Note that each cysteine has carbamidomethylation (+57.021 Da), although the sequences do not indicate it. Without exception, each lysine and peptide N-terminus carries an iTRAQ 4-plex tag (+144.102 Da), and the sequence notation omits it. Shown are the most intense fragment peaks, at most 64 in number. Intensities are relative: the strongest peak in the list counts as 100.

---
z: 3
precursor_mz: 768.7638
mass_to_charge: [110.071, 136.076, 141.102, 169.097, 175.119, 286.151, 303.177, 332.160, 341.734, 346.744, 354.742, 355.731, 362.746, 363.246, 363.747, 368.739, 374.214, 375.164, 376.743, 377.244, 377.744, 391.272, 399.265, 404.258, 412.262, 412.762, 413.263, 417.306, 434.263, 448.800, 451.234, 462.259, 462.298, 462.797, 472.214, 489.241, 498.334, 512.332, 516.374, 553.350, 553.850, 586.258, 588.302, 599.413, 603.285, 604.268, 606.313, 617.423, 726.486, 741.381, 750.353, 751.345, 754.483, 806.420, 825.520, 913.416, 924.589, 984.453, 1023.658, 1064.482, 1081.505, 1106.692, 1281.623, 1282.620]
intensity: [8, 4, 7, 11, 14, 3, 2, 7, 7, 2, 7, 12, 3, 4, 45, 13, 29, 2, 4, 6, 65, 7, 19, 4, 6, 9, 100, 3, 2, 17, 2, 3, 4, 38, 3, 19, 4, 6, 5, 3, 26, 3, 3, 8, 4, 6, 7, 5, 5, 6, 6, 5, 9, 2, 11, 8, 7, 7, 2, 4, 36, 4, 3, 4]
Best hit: KVTHAVVTVPAYFNDAQR
Certainty: 0.99
Modified residues: only the fixed ones
Formula: C99[13C]6H166N28[15N]2O28
Monoisotopic mass: 2303.2630 Da
Explained intensity: 71%
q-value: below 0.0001
Protein: Endoplasmic reticulum chaperone BiP (Hspa5, P20029)
Location: 165-182
Observed mass: 2303.270 Da
Residues whose order the peaks leave open: T8-V9
What each peak is: 175.119: y1 | 303.177: y2 | 374.214: y3 | 489.241: y4 | 603.285: y5 | 750.353: y6 | 913.416: y7 | 984.453: y8 | 1081.505: y9 | 1281.623: y11 | 417.306: b1 | 516.374: b2 | 617.423: b3 | 754.483: b4 | 377.744: b4 2+ | 825.520: b5 | 413.263: b5 2+ | 924.589: b6 | 462.797: b6 2+ | 1023.658: b7 | 512.332: b7 2+ | 286.151: y2-NH3 | 472.214: y4-NH3 | 586.258: y5-NH3 | 1064.482: y9-NH3 | 599.413: b3-H2O | 368.739: b4-H2O 2+ | 404.258: b5-H2O 2+ | 1106.692: b8-H2O | 553.850: b8-H2O 2+ | 726.486: a4 | 141.102: internal PA-CO | 169.097: internal PA | 332.160: internal PAY | 110.071: imm(H) | 136.076: imm(Y) | 1282.620: y11 13C

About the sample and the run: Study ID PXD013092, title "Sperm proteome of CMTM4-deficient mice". The biological source of the sample is Mus musculus. Cmtm4 knockout mice made by CRISPR-Cas9 show male infertility. Sperm proteins from pooled knockout and wild-type mice were compared by iTRAQ-labelled quantitative proteomics. Recorded for this sample: material: sperm; itraq mix: Cmtm4 knockout and wild type. Digestion was done with trypsin. Instrument of acquisition: Q Exactive.